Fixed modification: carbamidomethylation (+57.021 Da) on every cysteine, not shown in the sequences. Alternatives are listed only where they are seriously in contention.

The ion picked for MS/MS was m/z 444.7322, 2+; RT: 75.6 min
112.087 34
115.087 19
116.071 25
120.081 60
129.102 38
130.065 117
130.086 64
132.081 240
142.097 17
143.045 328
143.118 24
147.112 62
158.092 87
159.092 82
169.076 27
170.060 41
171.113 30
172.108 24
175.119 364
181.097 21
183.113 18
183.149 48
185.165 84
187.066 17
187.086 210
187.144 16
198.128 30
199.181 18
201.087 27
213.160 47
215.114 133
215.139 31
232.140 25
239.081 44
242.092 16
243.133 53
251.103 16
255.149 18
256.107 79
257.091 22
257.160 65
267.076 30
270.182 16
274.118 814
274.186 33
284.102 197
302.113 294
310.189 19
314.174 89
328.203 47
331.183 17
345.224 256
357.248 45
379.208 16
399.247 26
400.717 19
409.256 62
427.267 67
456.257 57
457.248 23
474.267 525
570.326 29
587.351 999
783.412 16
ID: DWLEAVR
Posterior probability: 99%
Also possible: none close
Elemental formula: C40H61N11O12 | Calculated mass: 887.4501 Da | Share of listed intensity explained: 62% | Cleavages seen: 5 of 6 | Source protein: Phosphoribosylaminoimidazole-succinocarboxamide synthase (purC, Q1LR36) | Residues: 256-262 | Residues whose order the peaks leave open: D1-W2
Ions assigned: [(587.351, "y5"), (274.118, "a2"), (474.267, "y4"), (175.119, "y1"), (302.113, "b2"), (345.224, "y3"), (284.102, "b2-H2O"), (158.092, "y1-NH3"), (159.092, "Imm-W"), (257.160, "y2-NH3"), (456.257, "y4-H2O"), (243.133, "int LE"), (112.087, "Imm-R-NH3"), (274.186, "y2"), (215.139, "int LE-CO"), (171.113, "int AV"), (570.326, "y5-NH3"), (201.087, "int EA"), (143.118, "int AV-CO")]

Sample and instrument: Species: Cupriavidus metallidurans CH34. Experimental condition: medium: Tris-buffered mineral salt medium with sodium gluconate. The protease used was trypsin. Instrument used: Orbitrap Exploris 480. Fragmentation used: HCD.